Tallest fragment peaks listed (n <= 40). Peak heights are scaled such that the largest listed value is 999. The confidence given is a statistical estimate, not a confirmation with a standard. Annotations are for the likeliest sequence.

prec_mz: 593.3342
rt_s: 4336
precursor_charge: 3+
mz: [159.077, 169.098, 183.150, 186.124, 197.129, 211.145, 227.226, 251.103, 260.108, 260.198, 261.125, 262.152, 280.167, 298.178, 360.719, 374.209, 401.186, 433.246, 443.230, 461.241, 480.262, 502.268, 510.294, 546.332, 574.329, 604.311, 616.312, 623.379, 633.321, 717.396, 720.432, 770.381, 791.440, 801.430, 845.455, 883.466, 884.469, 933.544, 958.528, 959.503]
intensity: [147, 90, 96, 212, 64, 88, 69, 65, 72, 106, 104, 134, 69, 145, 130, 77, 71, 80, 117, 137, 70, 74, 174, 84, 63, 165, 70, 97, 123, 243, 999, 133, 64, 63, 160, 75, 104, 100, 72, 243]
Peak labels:
720.43 → y6
959.50 → b9
717.40 → b7
186.12 → int GK
510.29 → y4
604.31 → b6
845.46 → b8
159.08 → b2
298.18 → int PLS
461.24 → int PLSY
360.72 → y6^2+
260.20 → y2
261.13 → int PY
933.54 → y8
623.38 → y5
183.15 → int PL-CO
211.15 → int PL
374.21 → int PYL
502.27 → int PYLQ
616.31 → int PYLQN
280.17 → int PLS-H2O
251.10 → int SY
197.13 → int VP
574.33 → int PLSYL
What it could be:
1. ASGKPYLQNVPLSYLK (near certain)
Theoretical neutral mass: 1776.9774 Da | Error: +1.9 ppm | Share of listed intensity explained: 73% | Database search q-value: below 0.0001 | Organism: Danio rerio

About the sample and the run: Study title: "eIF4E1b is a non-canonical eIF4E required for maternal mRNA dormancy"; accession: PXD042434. The material is from Danio rerio. Anti-GFP agarose immunoprecipitation from oocyte or embryo lysates, on-bead tryptic digestion; nanoLC (PepMap C18, 120 min gradient) on Orbitrap Exploris 480 or Orbitrap Eclipse with FAIMS, data-dependent acquisition. The enzyme used for digestion was trypsin. The technique used to fragment the peptides was HCD.